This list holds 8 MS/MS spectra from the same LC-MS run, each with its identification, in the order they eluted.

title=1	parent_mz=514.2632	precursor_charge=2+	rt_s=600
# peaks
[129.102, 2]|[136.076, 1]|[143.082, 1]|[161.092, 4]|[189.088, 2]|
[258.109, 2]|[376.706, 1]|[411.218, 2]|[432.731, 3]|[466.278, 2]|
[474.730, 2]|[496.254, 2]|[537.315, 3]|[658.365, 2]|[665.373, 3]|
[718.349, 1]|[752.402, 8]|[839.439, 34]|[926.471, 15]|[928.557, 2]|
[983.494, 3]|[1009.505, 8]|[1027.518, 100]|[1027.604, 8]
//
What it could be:
* TSSSQARKY - firm, 99%
Molecular formula: C42H70N14O16
Protein: Transcriptional activator Myb (MYB, P10242)
Observed mass: 1026.512 Da
Assigned peaks:
1027.518	parent
839.439	y7
926.471	y8
752.402	y6
161.092	a2
537.315	y4
665.373	y5
189.088	b2
411.218	y7-18^2
258.109	b3-18
466.278	y3
718.349	b7
376.706	y6^2
136.076	imm Y

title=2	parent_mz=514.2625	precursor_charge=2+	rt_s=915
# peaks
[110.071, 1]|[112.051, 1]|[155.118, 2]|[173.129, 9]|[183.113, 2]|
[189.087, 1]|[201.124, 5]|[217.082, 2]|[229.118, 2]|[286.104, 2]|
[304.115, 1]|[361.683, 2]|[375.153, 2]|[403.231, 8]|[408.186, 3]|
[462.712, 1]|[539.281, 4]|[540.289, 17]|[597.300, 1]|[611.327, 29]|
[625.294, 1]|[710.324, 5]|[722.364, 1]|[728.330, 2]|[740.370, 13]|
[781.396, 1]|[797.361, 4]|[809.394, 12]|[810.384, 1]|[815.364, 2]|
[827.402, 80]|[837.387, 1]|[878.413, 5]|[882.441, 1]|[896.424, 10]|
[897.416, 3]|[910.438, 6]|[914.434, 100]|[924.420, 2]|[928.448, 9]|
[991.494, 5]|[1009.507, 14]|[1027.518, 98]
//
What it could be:
* ISSEAHREV - firm, 99%
Molecular formula: C42H70N14O16
Protein: Xaa-Pro dipeptidase (PEPD, P12955)
Observed mass: 1026.510 Da
Assigned peaks:
914.434	y8
1027.518	parent
827.402	y7
611.327	y5
540.289	y4
740.370	y6
809.394	y7-18
896.424	y8-18
173.129	a2
403.231	y3
910.438	b8
201.124	b2
897.416	y8-17
375.153	int(SSEA)
229.118	y2-18
361.683	y6-18^2
217.082	int(SE)
286.104	int(SSE-18)
183.113	b2-18
781.396	b7
882.441	a8
722.364	y6-18
597.300	a6
189.087	int(SE-28)
304.115	int(SSE)
625.294	b6
110.071	imm H

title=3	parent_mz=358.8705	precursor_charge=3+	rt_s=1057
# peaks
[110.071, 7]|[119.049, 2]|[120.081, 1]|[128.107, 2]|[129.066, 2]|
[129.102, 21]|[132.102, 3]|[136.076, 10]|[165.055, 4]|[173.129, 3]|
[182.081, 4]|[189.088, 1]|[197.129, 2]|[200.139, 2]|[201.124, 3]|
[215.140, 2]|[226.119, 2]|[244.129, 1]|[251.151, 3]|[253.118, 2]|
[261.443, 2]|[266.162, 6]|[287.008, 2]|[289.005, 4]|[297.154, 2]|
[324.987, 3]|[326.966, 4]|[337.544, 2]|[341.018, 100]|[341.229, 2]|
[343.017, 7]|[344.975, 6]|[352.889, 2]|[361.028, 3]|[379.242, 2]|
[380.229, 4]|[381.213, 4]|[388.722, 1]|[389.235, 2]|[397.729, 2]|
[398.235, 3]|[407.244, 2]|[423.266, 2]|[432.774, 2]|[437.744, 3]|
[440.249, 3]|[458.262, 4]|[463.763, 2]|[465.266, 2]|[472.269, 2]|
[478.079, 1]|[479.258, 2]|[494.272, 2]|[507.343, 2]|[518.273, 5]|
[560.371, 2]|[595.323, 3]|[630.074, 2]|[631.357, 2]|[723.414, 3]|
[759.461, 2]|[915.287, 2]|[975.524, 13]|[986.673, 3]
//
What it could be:
* VTDKIHKAY - firm, 99%
Molecular formula: C49H79N13O14
Protein: N-acetylglucosamine-1-phosphotransferase subunits alpha/beta (GNPTAB, Q3T906)
Observed mass: 1073.590 Da
Assigned peaks:
975.524	y8
136.076	imm Y
110.071	imm H
518.273	y4
182.081	y1
381.213	y3
380.229	y6^2
458.262	int(TDKI)
437.744	y7^2
173.129	a2
201.124	b2
631.357	y5
494.272	int(DKIH)
479.258	y8-18^2
253.118	y2
507.343	int(KIHK)

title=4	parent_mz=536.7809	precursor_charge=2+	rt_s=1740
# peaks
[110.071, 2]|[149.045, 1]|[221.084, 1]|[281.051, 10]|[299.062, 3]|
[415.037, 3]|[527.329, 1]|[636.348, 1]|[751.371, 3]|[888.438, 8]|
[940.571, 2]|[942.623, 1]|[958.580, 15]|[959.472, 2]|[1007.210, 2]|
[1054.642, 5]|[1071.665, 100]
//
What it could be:
* IAHDGQRIY - good, 90%
Molecular formula: C47H73N15O14
Protein: Kelch domain-containing protein 10 (KLHDC10, Q6PID8)
Observed mass: 1071.547 Da
Assigned peaks:
888.438	y7
751.371	y6
959.472	y8
110.071	imm H
636.348	y5

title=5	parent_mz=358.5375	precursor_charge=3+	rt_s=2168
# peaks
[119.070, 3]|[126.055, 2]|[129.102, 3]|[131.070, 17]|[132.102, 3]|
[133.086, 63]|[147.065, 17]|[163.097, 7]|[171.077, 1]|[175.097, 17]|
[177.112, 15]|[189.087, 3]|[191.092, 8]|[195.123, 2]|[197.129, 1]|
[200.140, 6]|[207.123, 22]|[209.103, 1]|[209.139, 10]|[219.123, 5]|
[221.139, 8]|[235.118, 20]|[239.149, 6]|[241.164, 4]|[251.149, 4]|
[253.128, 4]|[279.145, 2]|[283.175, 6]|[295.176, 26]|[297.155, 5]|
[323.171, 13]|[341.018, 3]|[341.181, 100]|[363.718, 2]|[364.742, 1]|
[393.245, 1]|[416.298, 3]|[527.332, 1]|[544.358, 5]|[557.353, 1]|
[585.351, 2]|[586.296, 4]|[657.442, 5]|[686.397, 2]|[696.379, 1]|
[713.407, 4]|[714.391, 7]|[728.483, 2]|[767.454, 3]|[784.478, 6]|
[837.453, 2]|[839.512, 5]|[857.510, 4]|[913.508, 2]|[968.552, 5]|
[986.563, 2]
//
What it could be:
* SEEALQKRL - good, 90%
Molecular formula: C45H80N14O16
Protein: Ribosome-binding protein 1 (RRBP1, Q9P2E9)
Observed mass: 1072.591 Da
Assigned peaks:
200.140	y3-17^2
968.552	y8-18
839.512	y7-18
657.442	y5
544.358	y4
132.102	y1
416.298	y3
189.087	a2
728.483	y6
986.563	y8
527.332	y4-17
364.742	y6^2

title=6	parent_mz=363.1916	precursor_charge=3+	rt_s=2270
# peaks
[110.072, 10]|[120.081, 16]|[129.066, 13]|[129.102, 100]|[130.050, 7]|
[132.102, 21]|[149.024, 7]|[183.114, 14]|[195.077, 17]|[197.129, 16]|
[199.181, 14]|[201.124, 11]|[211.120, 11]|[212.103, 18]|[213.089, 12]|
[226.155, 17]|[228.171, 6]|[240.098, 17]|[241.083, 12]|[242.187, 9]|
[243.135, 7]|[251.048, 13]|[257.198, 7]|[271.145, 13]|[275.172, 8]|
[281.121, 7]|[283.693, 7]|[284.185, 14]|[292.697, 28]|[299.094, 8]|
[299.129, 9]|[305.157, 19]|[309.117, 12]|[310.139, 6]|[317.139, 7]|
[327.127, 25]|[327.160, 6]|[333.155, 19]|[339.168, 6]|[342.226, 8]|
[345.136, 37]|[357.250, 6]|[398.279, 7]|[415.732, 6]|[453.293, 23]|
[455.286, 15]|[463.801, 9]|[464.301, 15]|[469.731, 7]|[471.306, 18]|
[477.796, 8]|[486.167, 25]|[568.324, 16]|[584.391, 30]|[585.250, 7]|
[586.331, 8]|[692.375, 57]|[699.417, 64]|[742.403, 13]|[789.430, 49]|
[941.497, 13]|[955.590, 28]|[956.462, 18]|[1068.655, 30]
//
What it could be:
* QEMDARPKL - firm, 99%
Molecular formula: C45H78N14O15S
Protein: Adaptin ear-binding coat-associated protein 1 (NECAP1, Q8NC96)
Observed mass: 1086.553 Da
Assigned peaks:
699.417	y6
584.391	y5
292.697	y5^2
486.167	b4-18
453.293	int(ARPK)
132.102	y1
956.462	b8
240.098	b2-18
284.185	y5-17^2
941.497	y8-18
241.083	b2-17
242.187	y2-18
469.731	b8-18^2
357.250	y3
415.732	y7^2

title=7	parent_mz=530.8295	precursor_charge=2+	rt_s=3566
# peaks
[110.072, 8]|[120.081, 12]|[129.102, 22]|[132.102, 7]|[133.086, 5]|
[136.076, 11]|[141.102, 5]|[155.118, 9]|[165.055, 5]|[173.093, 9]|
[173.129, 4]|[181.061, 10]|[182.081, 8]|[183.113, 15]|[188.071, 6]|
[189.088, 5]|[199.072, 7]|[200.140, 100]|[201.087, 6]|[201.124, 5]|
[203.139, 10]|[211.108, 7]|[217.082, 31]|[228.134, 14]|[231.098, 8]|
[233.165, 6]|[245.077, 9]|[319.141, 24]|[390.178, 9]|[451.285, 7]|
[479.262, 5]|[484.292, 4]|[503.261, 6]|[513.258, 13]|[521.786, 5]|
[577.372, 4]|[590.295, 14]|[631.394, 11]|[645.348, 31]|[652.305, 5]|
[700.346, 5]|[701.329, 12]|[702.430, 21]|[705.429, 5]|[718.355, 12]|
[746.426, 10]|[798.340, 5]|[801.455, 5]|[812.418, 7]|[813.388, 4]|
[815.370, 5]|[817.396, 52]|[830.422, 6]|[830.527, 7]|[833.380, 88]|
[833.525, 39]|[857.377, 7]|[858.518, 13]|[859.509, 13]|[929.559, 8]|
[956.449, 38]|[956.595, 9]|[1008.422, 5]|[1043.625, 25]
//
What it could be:
* NIKQKFVAL - firm, 99%
Molecular formula: C50H85N13O12
Protein: Phosphofurin acidic cluster sorting protein 1 (PACS1, Q6VY07)
Observed mass: 1059.644 Da
Assigned peaks:
200.140	a2
833.525	y7
228.134	b2
858.518	b7
120.081	imm F
203.139	y2
929.559	b8
132.102	y1
830.527	a7
211.108	b2-17
705.429	y6
484.292	b4
577.372	y5
Further peaks fit a co-eluting peptide: NLDQSLAHY (2+), giving y1 182.081, y2 319.141, y3 390.178, y4 503.261, y5 590.295, y6 718.355, y7 833.380

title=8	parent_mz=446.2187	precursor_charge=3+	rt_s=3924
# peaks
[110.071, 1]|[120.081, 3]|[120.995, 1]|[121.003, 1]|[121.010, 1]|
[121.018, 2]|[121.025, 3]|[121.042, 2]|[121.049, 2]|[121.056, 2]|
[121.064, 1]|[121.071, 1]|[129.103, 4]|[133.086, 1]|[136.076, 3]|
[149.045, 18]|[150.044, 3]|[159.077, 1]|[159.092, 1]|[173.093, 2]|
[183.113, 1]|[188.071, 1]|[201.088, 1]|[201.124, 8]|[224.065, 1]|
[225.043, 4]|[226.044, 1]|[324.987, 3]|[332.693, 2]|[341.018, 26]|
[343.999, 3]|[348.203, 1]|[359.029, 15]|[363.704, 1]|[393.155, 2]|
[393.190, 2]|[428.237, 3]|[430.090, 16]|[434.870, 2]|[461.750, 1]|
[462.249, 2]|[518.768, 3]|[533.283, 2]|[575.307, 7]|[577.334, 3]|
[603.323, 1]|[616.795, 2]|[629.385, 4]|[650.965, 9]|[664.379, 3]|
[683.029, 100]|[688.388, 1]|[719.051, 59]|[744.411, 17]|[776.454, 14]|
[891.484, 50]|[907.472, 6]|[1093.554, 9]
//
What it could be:
* NEGNYRELRW - good, 90%
Molecular formula: C58H85N19O18
Protein: Glutamine-dependent NAD(+) synthetase (NADSYN1, Q6IA69)
Observed mass: 1335.634 Da
Assigned peaks:
1093.554	y8
518.768	y7^2
136.076	imm Y
461.750	y6^2
159.092	imm W
603.323	y4

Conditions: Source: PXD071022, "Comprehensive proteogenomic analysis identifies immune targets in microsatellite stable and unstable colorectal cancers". The specimen is from Homo sapiens. Sample details: material: primary tumor tissue (colon); clinical group: colorectal signet ring cell carcinoma; extract: HLA class I peptides (W6/32 immunoprecipitation). A protease was not used on the sample before the peptides were measured. Which instrument? Orbitrap Ascend.